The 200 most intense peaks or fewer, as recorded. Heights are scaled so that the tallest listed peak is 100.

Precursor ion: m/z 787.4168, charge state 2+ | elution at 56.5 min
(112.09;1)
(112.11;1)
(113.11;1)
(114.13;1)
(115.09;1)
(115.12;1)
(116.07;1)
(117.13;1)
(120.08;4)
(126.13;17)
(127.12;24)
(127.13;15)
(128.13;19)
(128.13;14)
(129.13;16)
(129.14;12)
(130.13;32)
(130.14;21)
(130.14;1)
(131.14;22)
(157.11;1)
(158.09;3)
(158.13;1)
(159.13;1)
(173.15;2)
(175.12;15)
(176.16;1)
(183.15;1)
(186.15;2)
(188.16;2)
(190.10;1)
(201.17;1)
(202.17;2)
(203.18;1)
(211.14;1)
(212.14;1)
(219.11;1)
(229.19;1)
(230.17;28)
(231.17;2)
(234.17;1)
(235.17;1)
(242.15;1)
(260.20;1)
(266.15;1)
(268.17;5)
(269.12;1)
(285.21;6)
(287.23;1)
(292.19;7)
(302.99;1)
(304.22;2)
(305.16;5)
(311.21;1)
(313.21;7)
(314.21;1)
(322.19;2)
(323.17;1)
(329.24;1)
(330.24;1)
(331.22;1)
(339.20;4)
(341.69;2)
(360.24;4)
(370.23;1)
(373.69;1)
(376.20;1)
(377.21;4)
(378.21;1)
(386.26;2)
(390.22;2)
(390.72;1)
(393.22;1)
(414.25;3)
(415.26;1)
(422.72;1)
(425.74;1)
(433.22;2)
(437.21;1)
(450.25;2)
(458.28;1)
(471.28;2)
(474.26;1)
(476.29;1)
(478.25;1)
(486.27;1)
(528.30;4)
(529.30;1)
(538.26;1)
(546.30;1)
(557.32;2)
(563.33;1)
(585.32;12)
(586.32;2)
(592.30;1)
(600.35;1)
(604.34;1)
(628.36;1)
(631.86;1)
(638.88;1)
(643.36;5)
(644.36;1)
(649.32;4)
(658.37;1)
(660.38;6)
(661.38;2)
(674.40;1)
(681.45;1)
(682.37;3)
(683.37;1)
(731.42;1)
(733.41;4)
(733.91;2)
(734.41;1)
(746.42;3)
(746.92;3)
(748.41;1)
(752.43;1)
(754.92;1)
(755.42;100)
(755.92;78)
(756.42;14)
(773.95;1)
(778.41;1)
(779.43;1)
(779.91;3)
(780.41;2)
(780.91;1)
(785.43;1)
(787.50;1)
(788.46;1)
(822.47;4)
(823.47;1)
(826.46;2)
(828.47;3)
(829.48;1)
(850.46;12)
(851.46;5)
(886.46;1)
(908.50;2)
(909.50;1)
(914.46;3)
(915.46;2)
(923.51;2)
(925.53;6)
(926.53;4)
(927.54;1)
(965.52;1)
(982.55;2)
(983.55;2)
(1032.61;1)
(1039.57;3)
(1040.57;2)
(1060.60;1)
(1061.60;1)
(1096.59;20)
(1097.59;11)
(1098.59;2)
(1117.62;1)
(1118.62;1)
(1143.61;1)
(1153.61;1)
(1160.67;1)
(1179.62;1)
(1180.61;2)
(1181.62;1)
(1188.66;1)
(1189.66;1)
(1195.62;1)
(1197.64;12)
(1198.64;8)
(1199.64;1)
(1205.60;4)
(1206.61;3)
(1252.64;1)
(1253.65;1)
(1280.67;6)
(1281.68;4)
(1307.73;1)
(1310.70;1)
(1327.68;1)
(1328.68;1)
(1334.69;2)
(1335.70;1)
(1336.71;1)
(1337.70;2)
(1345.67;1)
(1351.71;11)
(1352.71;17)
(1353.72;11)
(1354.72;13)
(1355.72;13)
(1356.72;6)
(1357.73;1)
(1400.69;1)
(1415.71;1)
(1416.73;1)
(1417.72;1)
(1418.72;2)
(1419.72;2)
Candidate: [TMT6plex]-M[Oxidation]TGGGPPAPLGAFR, probability 99%
Formula: C67[13C]4H113N18[15N]O19S | Monoisotopic mass: 1572.8285 Da | Error: -6.0 ppm | Bonds covered: 13 of 13 | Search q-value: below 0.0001 | From protein: Proline rich 33 (PRR33, A0A3Q2HTQ2) | Location: 118-131 | Species: Equus caballus | Precursor neutral mass: 1572.819 Da
Fragment annotation: 755.42 = prec-CH4SO++, 755.92 = prec-CH4SO++ isotope, 130.13 = reporter, 230.17 = tag ion, 127.12 = reporter, 131.14 = reporter, 130.14 = reporter, 1096.59 = y12+, 128.13 = reporter, 126.13 = reporter, 129.13 = reporter, 127.13 = reporter, 175.12 = y1+, 128.13 = reporter, 756.42 = prec-CH4SO++ 2nd isotope, 129.14 = reporter, 850.46 = b8-CH4SO+, 1197.64 = y13+, 585.32 = b5-CH4SO+, 1097.59 = y12+ isotope, 1198.64 = y13+ isotope, 925.53 = y9+, 660.38 = y6+, 268.17 = PLG internal, 643.36 = y6-NH3+, 851.46 = b8-CH4SO+ isotope, 305.16 = y2-NH3+, 649.32 = b5+, 339.20 = APLG internal, 528.30 = b4-CH4SO+, 120.08 = immonium F, 377.21 = b1+, 926.53 = y9+ isotope, 828.47 = y8+, 414.25 = b2-CH4SO+, 158.09 = y1-NH3+, 682.37 = b6-CH4SO+, 1039.57 = y11+, 914.46 = b8+, 982.55 = y10+, 433.22 = y4-NH3+, 983.55 = y10+ isotope, 471.28 = b3-CH4SO+, 586.32 = b5-CH4SO+ isotope, 450.25 = y4+, 915.46 = b8+ isotope, 1180.61 = y13-NH3+, 908.50 = y9-NH3+, 661.38 = y6+ isotope, 231.17 = tag ion isotope, 1040.57 = y11+ isotope, 1098.59 = y12+ 2nd isotope, 322.19 = y2+, 731.42 = y7+, 266.15 = PPA internal, 1188.66 = b12-CH4SO+, 486.27 = PLGAF internal, 112.09 = immonium R-NH3, 1199.64 = y13+ 2nd isotope, 1181.62 = y13-NH3+ isotope, 779.43 = b7-CH4SO+, 1117.62 = b11-CH4SO+, 393.22 = y3+, 644.36 = y6-NH3+ isotope, 563.33 = y5+, 130.14 = reporter, 886.46 = a8+, 242.15 = LGA internal, 546.30 = y5-NH3+, 323.17 = GPPA internal, 965.52 = y10-NH3+, 829.48 = y8+ isotope, 157.11 = y1-H2O+, 1189.66 = b12-CH4SO+ isotope, 1060.60 = b10-CH4SO+, 529.30 = b4-CH4SO+ isotope, 378.21 = b1+ isotope, 592.30 = b4+, 909.50 = y9-NH3+ isotope, 778.41 = prec-H2O++, 376.20 = y3-NH3+, 1179.62 = y13-H2O+, 476.29 = PPAPL internal, 269.12 = GGGP internal, 478.25 = b2+, 415.26 = b2-CH4SO+ isotope, 1118.62 = b11-CH4SO+ isotope, 927.54 = y9+ 2nd isotope, 683.37 = b6-CH4SO+ isotope

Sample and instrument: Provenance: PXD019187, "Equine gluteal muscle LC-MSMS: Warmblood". Biological source: Equus caballus. Protease: trypsin. Acquisition was done on Q Exactive HF.